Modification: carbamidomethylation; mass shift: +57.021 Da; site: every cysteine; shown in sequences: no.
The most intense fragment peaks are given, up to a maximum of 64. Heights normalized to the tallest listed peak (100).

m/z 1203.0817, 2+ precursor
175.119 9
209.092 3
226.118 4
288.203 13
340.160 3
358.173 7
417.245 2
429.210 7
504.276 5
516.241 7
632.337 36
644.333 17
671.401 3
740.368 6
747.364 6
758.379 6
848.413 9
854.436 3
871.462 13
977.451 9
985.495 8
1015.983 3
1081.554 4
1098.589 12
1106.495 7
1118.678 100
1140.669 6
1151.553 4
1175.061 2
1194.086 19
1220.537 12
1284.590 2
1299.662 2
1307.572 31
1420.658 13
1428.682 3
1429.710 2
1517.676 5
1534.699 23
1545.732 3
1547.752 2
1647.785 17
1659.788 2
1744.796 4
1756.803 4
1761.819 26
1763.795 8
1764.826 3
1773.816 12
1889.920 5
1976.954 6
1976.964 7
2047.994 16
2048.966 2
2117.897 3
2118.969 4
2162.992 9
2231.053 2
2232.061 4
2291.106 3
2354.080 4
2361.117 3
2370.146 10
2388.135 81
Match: NKDASKNLNLSNEETDQSEIR [99%]
Mods: none
Monoisotopic mass: 2404.1466 Da
Error: +0.9 ppm
Share of listed intensity explained: 61%
Bonds covered: 20 of 20
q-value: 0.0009
From protein: Partner and localizer of BRCA2 (PALB2, Q86YC2)
Organism: Homo sapiens
Measured neutral mass: 2404.149 Da
Residues whose order the peaks leave open: none
Fragment matches:
175.119 9 y1
209.092 3 none
226.118 4 b2-NH3
288.203 13 y2
340.160 3 b3-H2O
358.173 7 b3
417.245 2 y3
429.210 7 b4
504.276 5 y4
516.241 7 b5
632.337 36 y5
644.333 17 b6
671.401 3 none
740.368 6 b7-H2O
747.364 6 y6
758.379 6 b7
848.413 9 y7
854.436 3 b8-NH3
871.462 13 b8
977.451 9 y8
985.495 8 b9
1015.983 3 y18-NH3++
1081.554 4 b10-NH3
1098.589 12 b10
1106.495 7 y9
1118.678 100 none
1140.669 6 none
1151.553 4 none
1175.061 2 none
1194.086 19 precursor-H2O++
1220.537 12 y10
1284.590 2 none
1299.662 2 b12
1307.572 31 y11
1420.658 13 y12
1428.682 3 none
1429.710 2 none
1517.676 5 y13-NH3
1534.699 23 y13
1545.732 3 none
1547.752 2 none
1647.785 17 y14
1659.788 2 none
1744.796 4 y15-NH3
1756.803 4 b16-NH3
1761.819 26 y15
1763.795 8 none
1764.826 3 none
1773.816 12 b16
1889.920 5 y16
1976.954 6 y17
1976.964 7 none
2047.994 16 y18
2048.966 2 none
2117.897 3 none
2118.969 4 none
2162.992 9 y19
2231.053 2 b20
2232.061 4 b20 isotope
2291.106 3 y20
2354.080 4 none
2361.117 3 none
2370.146 10 none
2388.135 81 none

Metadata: The sample under study is from Homo sapiens. The proteins had been digested by trypsin. Instrument: Q Exactive (fragmentation by HCD).